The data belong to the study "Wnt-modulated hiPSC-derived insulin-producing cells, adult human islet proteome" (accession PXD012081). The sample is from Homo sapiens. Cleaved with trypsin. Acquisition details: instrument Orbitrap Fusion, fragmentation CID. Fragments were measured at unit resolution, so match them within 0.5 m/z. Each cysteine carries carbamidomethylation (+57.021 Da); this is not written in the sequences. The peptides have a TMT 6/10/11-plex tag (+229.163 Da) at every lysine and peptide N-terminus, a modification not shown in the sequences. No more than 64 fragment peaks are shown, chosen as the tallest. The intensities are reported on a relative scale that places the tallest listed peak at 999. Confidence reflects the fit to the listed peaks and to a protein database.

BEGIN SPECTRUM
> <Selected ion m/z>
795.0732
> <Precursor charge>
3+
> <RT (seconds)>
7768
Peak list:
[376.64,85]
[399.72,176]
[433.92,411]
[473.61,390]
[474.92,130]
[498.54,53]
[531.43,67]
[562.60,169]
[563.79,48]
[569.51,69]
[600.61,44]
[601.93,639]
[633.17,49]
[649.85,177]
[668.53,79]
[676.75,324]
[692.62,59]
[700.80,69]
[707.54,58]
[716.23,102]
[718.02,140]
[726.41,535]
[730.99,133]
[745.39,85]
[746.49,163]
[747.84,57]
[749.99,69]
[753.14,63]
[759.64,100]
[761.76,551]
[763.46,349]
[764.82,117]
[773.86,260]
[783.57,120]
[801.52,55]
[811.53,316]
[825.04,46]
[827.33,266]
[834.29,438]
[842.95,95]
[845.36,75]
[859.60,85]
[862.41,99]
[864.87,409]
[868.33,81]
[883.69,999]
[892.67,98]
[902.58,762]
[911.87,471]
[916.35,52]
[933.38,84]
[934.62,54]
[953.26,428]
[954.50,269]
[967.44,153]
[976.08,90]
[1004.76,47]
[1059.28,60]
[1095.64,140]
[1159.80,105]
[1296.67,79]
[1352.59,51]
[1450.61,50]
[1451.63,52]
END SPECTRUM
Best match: NGQFNYPWDVAVNSEGK (99%)
Modifications: only the fixed ones
Elemental formula: C102[13C]8H161N25[15N]2O32
Precursor mass error: -1.4 ppm
Matched intensity: 28%
Cleavages seen: 7 of 16
Organism: Homo sapiens
Order taken from the database: N1-Y6, P7-A11
What each peak is: 376.64 (y1); 562.60 (y3); 563.79 (y3 isotope); 676.75 (b9++ or b4); 716.23 (y11++); 746.49 (y5-NH3); 761.76 (b11++); 763.46 (y5); 868.33 (b13++); 902.58 (b14-H2O++); 911.87 (b14++); 967.44 (b15-H2O++); 976.08 (b15++); 1004.76 (b16++)